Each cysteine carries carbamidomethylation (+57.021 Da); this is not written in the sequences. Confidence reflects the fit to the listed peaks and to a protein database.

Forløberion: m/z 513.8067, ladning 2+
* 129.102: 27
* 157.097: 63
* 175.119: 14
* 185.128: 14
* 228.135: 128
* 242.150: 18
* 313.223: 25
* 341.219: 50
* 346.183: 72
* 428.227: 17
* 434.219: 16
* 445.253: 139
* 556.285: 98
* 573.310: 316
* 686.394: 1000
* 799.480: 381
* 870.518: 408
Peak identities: 129.10 a1, 157.10 b1, 175.12 y1, 185.13 int AI, 228.14 b2, 242.15 int LQ, 313.22 a3, 341.22 b3, 346.18 y3, 428.23 y4-NH3, 445.25 y4, 556.29 y5-NH3, 573.31 y5, 686.39 y6, 799.48 y7, 870.52 y8
Peptide candidates:
1. [Carbamyl]-LAILQVGNR (85%)
2. none of these (15%)
Mods: carbamylation on the N-terminus
Molecular formula: C44H79N15O13
Calculated monoisotopic mass: 1025.5982 Da
Mass error: +0.7 ppm
Backbone bonds with an ion: 7 of 8
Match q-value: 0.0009
Protein: C-1-tetrahydrofolate synthase, cytoplasmic (MTHFD1, P11586)
Location: 38-46
Precursor neutral mass: 1025.599 Da
Order not shown by the fragments: G7-N8

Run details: The sample analysed here came from Homo sapiens. The study asks whether the tumor extracellular matrix directly educates tumor-associated macrophage phenotypes in ovarian cancer omental metastasis. Patient metastatic tissues were decellularized, and their ECM composition was profiled by ECM-focused proteomics; these profiles were grouped into ECM composition groups and related to disease score and immune cell counts. Monocytes were then cultured on the decellularized tissues. Decellularized tissue sections; ECM enriched, solubilized in 8 M urea, reduced, alkylated, Lys-C and trypsin digested; label-free nanoUPLC-MS/MS (Orbitrap), Mascot search. The sample: clinical group: ovarian cancer metastasis; extract: ECM enrichment, urea solubilization, trypsin digest. Digestion enzyme: trypsin. Instrument | Q Exactive.